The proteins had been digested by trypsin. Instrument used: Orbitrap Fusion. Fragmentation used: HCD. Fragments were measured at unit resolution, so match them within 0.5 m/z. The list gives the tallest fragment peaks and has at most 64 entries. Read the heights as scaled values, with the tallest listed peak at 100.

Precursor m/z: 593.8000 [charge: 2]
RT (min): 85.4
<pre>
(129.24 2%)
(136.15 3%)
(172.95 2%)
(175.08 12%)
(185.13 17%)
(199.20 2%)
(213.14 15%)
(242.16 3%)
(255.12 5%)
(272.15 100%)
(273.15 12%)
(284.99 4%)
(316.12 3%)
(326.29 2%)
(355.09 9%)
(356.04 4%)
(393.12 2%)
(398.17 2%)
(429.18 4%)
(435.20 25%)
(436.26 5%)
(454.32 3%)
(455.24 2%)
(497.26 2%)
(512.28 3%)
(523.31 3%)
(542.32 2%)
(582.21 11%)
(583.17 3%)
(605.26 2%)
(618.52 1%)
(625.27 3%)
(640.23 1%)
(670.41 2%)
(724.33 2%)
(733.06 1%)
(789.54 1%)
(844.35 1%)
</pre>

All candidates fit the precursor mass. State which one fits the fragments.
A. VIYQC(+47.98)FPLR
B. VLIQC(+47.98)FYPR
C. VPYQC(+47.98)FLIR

The answer is B. Number of matched b and y ions: 2 for A, 9 for B and 1 for C.

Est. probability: 90%
Identified fragments: 136.15 -> Y immonium, 175.08 -> y(1), 185.13 -> a(2), 213.14 -> b(2), 255.12 -> y(2)-NH3, 272.15 -> y(2), 326.29 -> b(3), 435.20 -> y(3), 454.32 -> b(4), 582.21 -> y(4), 583.17 -> y(4) M+1, 605.26 -> b(5)